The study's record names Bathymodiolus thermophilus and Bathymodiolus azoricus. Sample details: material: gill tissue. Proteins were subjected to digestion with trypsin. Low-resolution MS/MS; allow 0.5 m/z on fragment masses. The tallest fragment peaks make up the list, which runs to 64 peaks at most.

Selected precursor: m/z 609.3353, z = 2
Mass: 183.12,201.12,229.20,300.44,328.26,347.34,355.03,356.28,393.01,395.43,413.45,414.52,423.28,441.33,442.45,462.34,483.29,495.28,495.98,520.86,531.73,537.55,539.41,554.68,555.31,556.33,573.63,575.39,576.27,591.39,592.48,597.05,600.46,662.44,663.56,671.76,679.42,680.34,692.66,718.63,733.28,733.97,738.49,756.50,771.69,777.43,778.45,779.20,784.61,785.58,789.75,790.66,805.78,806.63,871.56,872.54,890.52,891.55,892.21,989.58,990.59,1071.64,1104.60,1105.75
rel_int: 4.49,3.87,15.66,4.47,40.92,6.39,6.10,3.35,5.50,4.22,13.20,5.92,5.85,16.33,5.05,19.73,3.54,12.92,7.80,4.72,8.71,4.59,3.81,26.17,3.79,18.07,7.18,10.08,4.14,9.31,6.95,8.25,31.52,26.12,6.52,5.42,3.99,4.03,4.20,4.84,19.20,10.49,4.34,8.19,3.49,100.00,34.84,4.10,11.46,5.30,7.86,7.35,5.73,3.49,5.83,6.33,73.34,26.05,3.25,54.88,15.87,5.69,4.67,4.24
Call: LDVLDSLDSIK 99%
Modifications: none; Theoretical neutral mass: 1216.6551 Da; Mass error: +0.8 ppm; Intensity explained: 71%; Bonds covered: 9 of 10; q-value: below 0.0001; Neutral mass: 1216.656 Da; Stretches of unproven order: S9-I10
Fragment matches:
201.12 a2
229.20 b2
328.26 b3
347.34 y3
413.45 a4
423.28 b4-H2O
441.33 b4
442.45 b4 isotope
462.34 y4
495.28 y9²⁺
556.33 b5
575.39 y5
576.27 y5 isotope
600.46 precursor-H2O²⁺
662.44 y6
663.56 y6 isotope
738.49 b7-H2O
756.50 b7
777.43 y7
778.45 y7 isotope
871.56 b8
872.54 y8-H2O
890.52 y8
891.55 y8 isotope
989.58 y9
990.59 y9 isotope
1071.64 b10
1104.60 y10